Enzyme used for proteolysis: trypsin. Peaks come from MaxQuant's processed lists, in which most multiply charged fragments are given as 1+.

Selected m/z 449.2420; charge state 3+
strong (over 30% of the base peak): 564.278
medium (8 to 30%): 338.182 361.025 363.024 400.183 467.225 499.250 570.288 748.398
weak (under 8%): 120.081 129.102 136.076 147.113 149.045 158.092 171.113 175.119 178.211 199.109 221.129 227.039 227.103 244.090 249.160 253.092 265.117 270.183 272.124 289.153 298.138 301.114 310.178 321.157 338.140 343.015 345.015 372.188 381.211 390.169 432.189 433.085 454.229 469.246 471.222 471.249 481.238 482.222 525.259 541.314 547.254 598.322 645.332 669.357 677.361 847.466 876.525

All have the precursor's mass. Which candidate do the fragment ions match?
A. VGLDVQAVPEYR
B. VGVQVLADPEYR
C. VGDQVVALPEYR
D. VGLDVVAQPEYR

C, sequence VGDQVVALPEYR.

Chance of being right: 0.99
Marked peaks:
175.119,y1
338.182,y2
467.225,y3
564.278,y4
677.361,y5
748.398,y6
847.466,y7
272.124,b3
400.183,b4
499.250,b5
598.322,b6
669.357,b7
158.092,y1-NH3
321.157,y2-NH3
547.254,y4-NH3
481.238,b5-H2O
482.222,b5-NH3
129.102,a2
372.188,a4
171.113,internal VA
199.109,internal PE-CO
227.103,internal PE
244.090,internal DQ
270.183,internal VVA
301.114,internal GDQ
390.169,internal PEY
136.076,immonium Y